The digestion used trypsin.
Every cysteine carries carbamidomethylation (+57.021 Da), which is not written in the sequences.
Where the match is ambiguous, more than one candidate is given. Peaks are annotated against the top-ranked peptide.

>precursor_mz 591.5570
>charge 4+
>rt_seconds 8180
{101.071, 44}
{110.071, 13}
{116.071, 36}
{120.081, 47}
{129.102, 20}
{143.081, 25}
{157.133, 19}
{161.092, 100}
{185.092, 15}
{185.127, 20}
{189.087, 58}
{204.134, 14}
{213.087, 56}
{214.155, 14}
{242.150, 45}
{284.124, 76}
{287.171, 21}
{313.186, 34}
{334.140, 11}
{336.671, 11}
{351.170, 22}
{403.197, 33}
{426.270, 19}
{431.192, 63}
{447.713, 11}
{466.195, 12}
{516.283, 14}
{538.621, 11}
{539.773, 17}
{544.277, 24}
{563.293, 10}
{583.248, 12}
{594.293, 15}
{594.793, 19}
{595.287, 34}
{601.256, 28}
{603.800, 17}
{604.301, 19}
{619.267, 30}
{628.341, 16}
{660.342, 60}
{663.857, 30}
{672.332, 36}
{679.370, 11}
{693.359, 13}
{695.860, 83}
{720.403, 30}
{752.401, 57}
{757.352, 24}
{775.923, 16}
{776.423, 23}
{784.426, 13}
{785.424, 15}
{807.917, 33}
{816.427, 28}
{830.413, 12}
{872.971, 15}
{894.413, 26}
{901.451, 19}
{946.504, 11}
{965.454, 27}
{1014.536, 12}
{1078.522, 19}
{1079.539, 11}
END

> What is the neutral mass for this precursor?
2362.199 Da, from (m/z − 1.00728) × 4.

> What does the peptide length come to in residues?
Residue count: 21.

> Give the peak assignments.
| m/z | ion |
|---|---|
| 204.134 | y2 |
| 351.170 | y3 |
| 466.195 | y4 |
| 594.293 | y5 |
| 757.352 | y6 |
| 894.413 | y7 |
| 447.713 | y7²⁺ |
| 965.454 | y8 |
| 1078.522 | y9 |
| 539.773 | y9²⁺ |
| 603.800 | y10²⁺ |
| 660.342 | y11²⁺ |
| 695.860 | y12²⁺ |
| 752.401 | y13²⁺ |
| 816.427 | y14²⁺ |
| 872.971 | y15²⁺ |
| 946.504 | y16²⁺ |
| 693.359 | y18³⁺ |
| 189.087 | b2 |
| 619.267 | b6 |
| 129.102 | y1-H2O |
| 287.171 | y3-CH4SO |
| 334.140 | y3-NH3 |
| 830.413 | y7-CH4SO |
| 901.451 | y8-CH4SO |
| 1014.536 | y9-CH4SO |
| 594.793 | y10-H2O²⁺ |
| 595.287 | y10-NH3²⁺ |
| 628.341 | y11-CH4SO²⁺ |
| 663.857 | y12-CH4SO²⁺ |
| 720.403 | y13-CH4SO²⁺ |
| 807.917 | y14-NH3²⁺ |
| 1079.539 | y19-NH3²⁺ |
| 601.256 | b6-H2O |
| 161.092 | a2 |
| 157.133 | int(LA-CO) |
| 185.092 | int(SP) |
| 185.127 | int(LA) |
| 213.087 | int(PD) |
| 214.155 | int(IQ-CO) |
| 242.150 | int(IQ) |
| 284.124 | int(PDA) |
| 313.186 | int(QLA) |
| 426.270 | int(IQLA) |
| 431.192 | int(PDAF) |
| 544.277 | int(PDAFI) |
| 672.332 | int(PDAFIQ) |
| 101.071 | immonium Q |
| 110.071 | immonium H |
| 120.081 | immonium F |
| 604.301 | y10²⁺ M+1 |

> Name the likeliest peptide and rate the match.
TSPDAFIQLALQLAHYKDM[Oxidation]GK 99%

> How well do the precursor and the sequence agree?
By calculation the m/z is 591.5571, which means an error of -0.1 ppm.

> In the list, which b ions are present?
b2 and b6.

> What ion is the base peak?
m/z 161.092 = a2; the first 2 residues (TS), charge 1+, minus CO.